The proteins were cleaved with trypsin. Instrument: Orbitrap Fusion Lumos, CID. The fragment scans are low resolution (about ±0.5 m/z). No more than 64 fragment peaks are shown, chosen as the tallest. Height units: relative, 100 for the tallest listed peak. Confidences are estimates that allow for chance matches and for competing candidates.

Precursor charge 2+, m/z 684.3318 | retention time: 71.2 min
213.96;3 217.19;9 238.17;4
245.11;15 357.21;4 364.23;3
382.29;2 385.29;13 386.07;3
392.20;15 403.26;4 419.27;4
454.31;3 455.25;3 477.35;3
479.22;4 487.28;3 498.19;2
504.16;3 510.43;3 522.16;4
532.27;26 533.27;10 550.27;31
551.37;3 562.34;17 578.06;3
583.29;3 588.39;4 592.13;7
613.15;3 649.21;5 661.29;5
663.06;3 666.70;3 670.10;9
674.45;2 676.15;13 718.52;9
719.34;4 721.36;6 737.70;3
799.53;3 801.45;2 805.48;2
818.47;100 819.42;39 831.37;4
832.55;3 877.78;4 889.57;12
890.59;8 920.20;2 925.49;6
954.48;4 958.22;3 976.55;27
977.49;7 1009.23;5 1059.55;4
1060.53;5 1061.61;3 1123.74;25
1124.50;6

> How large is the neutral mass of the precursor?
Multiplying (m/z − 1.00728) by 2 gives a neutral mass of 1366.649 Da.

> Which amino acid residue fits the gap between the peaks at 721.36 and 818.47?
With a residue mass of 97.05, proline (P) matches the gap of 97.11.

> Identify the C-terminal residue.
R = arginine.

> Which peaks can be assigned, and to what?
818.47 y7, 819.42 y7 13C, 550.27 y4 or b5, 976.55 y9, 532.27 b5-H2O or y4-H2O, 1123.74 y10, 562.34 y10^2+, 245.11 b2, 392.20 b3, 676.15 prec-NH3^2+, 889.57 y8, 217.19 a2, 890.59 y8 13C, 977.49 y9 13C, 721.36 y6, 479.22 b4, 419.27 y3, 364.23 a3

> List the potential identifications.
PFFSAPGNMMLR
Confidence: 0.99